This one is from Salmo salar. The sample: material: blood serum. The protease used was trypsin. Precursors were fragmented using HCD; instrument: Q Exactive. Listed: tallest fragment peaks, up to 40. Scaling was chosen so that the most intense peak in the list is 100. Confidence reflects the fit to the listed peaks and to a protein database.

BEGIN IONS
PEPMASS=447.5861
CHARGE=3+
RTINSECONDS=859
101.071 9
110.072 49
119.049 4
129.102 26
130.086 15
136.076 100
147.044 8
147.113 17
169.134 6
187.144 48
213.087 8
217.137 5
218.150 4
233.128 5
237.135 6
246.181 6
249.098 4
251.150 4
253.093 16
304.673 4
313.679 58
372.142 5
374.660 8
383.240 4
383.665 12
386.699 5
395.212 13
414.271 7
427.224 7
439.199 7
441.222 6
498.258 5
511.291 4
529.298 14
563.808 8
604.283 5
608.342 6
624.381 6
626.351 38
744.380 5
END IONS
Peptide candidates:
- TLHDHLLQHVK (very strong, 99%)
Mods: none
Elemental formula: C60H97N19O16
Precursor error: +0.3 ppm
Bond coverage: 6 of 10
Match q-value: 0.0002
Stretches of unproven order: T1-L2, H3-H5, L7-Q8
Fragment assignments: 101.07 = Imm-Q, 110.07 = Imm-H, 129.10 = y1-18, 130.09 = y1-17, 147.11 = y1, 187.14 = a2, 246.18 = y2, 383.24 = y3, 563.81 = y9^2+, 604.28 = b5, 624.38 = y5